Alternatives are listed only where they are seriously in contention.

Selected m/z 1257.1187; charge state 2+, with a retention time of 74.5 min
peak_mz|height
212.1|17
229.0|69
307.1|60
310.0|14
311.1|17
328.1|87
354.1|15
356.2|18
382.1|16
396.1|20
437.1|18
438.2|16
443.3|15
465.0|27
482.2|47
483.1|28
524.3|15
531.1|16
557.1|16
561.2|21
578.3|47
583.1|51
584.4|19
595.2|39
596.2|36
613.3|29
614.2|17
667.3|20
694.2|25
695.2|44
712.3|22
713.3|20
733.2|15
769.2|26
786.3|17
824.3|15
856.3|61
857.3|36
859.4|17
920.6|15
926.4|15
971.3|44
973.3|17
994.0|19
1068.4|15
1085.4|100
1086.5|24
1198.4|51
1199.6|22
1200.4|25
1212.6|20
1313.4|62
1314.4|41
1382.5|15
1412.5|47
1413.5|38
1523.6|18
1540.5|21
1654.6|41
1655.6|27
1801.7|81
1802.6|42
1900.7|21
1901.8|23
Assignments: 307.1 [y2], 583.1 [y4], 769.2 [y6], 856.3 [y7], 971.3 [y8], 1085.4 [y9], 1198.4 [y10], 1313.4 [y11], 1412.5 [y12], 1540.5 [y13], 1654.6 [y14], 1801.7 [y15], 1900.7 [y16], 229.0 [b2], 328.1 [b3], 613.3 [b6], 712.3 [b7], 859.4 [b8], 973.3 [b9], 1200.4 [b11], 1523.6 [y13-17], 310.0 [b3-18], 311.1 [b3-17], 382.1 [b4-17], 482.2 [b5-18], 595.2 [b6-18], 694.2 [y5-18 or b7-18], 695.2 [b7-17 or y5-17], 857.3 [y7 13C], 1086.5 [y9 13C], 1199.6 [y10 13C], 1314.4 [y11 13C], 1413.5 [y12 13C], 1655.6 [y14 13C], 1802.6 [y15 13C], 1901.8 [y16 13C]
Possible sequences:
1. NNVATLVFNQVDINDSGEYIC[Carbamidomethyl]K: 90%
Theoretical neutral mass: 2512.1904 Da | Error: +12.9 ppm | Matched intensity: 72% | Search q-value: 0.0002 | Source protein: Titin (TTN, Q8WZ42) | Observed mass: 2512.223 Da

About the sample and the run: In terms of species, the sample is from Homo sapiens. Recorded for this sample: material: skeletal muscle biopsy; clinical group: healthy (no neuromuscular disorder); extract: whole tissue protein lysate, tryptic digest. Proteins were subjected to digestion with trypsin. Run on Orbitrap Fusion Lumos, fragmented with HCD. The fragment scans are low resolution (about ±0.5 m/z).